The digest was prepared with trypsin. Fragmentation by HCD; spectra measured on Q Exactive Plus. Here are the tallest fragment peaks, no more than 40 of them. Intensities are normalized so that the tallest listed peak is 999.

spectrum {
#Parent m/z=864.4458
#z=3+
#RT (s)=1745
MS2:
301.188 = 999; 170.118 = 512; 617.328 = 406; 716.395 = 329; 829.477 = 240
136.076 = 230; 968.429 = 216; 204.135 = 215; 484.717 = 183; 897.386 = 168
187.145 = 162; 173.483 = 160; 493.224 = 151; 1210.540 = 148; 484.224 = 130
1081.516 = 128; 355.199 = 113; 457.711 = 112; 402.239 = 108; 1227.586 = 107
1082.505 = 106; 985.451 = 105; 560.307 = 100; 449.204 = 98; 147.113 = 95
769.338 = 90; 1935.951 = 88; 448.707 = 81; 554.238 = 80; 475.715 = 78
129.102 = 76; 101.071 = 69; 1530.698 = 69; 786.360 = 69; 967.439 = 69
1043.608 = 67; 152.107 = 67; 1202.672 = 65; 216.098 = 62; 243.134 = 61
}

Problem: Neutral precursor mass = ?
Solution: 2590.316 Da [(m/z − 1.00728) × 3].

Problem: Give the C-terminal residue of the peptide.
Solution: Lysine (K).

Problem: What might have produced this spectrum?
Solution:
1. QGTFHSQQALEYGTK(hib)LVGGTTPGK (prob. 0.90)

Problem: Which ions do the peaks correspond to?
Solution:
* 301.19 = y3
* 617.33 = y7
* 716.40 = y8
* 829.48 = y9
* 136.08 = immonium Y
* 968.43 = b9-NH3
* 204.14 = y2
* 484.72 = b9-NH3++
* 897.39 = b8-NH3
* 493.22 = b9++
* 1210.54 = b11-NH3
* 484.22 = b9-H2O++
* 1081.52 = b10-NH3
* 457.71 = b8++
* 402.24 = y4
* 1227.59 = b11
* 985.45 = b9
* 560.31 = y6
* 449.20 = b8-NH3++
* 147.11 = y1
* 769.34 = b7-NH3
* 448.71 = b8-H2O++
* 554.24 = b5-NH3
* 129.10 = y1-H2O
* 101.07 = a1
* 1530.70 = b14-H2O
* 786.36 = b7
* 967.44 = b9-H2O
* 1043.61 = y10
* 216.10 = int. SQ
* 243.13 = int. LE

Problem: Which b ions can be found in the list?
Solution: b7, b8, b9 and b11.

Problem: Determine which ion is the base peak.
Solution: At m/z 301.188 the ion is y3, which denotes the last 3 residues (PGK), charge 1+.